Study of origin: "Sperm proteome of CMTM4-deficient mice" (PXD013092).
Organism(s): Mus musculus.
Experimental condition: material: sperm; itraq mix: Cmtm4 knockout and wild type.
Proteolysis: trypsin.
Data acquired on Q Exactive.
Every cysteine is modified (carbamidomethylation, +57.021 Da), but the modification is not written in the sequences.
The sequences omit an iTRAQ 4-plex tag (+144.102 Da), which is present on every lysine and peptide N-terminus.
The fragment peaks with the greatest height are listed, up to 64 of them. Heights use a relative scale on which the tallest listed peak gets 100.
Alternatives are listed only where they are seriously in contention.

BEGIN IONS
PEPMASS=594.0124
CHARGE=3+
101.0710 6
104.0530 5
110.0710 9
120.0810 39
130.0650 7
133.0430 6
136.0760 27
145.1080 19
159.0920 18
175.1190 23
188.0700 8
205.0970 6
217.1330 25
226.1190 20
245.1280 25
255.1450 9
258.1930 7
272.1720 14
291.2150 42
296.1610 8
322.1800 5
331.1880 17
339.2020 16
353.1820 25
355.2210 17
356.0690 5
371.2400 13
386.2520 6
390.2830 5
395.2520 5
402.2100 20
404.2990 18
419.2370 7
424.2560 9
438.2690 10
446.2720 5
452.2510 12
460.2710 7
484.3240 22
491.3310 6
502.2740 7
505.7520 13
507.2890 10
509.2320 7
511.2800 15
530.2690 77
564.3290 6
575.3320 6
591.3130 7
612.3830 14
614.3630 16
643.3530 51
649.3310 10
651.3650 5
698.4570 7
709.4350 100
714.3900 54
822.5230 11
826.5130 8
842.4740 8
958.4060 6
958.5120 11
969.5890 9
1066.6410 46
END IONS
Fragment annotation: 101.07 = Q immonium; 120.08 = F immonium; 145.11 = intact tag; 175.12 = y1; 217.13 = int(PF-CO); 226.12 = int(PQ); 245.13 = int(PF); 255.15 = y2-NH3; 272.17 = y2; 339.20 = int(LPQ); 355.22 = y6^2+; 371.24 = y3; 402.21 = b3; 438.27 = int(PQLV); 484.32 = y4; 502.27 = a4; 530.27 = b4; 612.38 = y5; 643.35 = b5; 709.44 = y6; 714.39 = b6; 822.52 = y7; 958.51 = b8; 969.59 = y8; 1066.64 = y9
Potential peptides:
  AGEQLAPFLPQLVPR (very high, 99%)
Monoisotopic mass: 1779.0165 Da
Precursor error: -0.6 ppm
Matched intensity: 62%
Protein: Proteasome adapter and scaffold protein ECM29 (Ecpas, Q6PDI5)
Protein positions: 1107-1121